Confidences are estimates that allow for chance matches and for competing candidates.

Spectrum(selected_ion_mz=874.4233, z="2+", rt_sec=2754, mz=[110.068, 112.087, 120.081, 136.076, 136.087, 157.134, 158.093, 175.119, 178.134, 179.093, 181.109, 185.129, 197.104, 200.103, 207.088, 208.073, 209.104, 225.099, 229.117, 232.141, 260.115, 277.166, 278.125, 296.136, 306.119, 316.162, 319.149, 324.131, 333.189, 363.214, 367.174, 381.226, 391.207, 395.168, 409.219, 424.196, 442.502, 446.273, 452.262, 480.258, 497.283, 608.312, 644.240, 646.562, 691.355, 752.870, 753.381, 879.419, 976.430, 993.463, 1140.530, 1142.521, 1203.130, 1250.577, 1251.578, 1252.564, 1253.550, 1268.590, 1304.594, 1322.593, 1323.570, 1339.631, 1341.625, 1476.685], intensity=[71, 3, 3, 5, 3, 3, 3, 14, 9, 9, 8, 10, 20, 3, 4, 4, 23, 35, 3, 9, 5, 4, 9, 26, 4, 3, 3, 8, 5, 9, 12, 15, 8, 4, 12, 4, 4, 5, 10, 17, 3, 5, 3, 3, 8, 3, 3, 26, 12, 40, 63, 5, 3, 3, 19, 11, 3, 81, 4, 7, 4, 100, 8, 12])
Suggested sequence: IASHAQFNGMNMLTGR (high)
Calculated monoisotopic mass: 1746.8294 Da; Mass error: +1.5 ppm; Bond coverage: 12 of 15; Stretches of unproven order: I1-A2, G9-M10, N11-M12
Explained peaks:
112.087	Imm-R-NH3
120.081	Imm-F
157.134	a2
158.093	y1-NH3
175.119	y1
181.109	HA-CO internal
185.129	b2
197.104	SH-CO internal
200.103	AQ internal
207.088	SH-H2O internal
209.104	HA internal
225.099	SH internal
232.141	y2
278.125	ASH-H2O internal
296.136	ASH internal
316.162	y3-NH3
333.189	y3
367.174	ASHA internal
381.226	a4
391.207	b4-H2O
409.219	b4
424.196	SHAQ internal
446.273	y4
452.262	a5
480.258	b5
608.312	b6
691.355	y6
879.419	y8
976.430	y9-NH3
993.463	y9
1140.530	y10
1250.577	y11-H2O
1268.590	y11
1322.593	y12-NH3
1339.631	y12
1476.685	y13

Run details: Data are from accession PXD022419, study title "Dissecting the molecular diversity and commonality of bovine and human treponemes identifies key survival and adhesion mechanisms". Enzyme used for proteolysis: trypsin. Instrument | Q Exactive.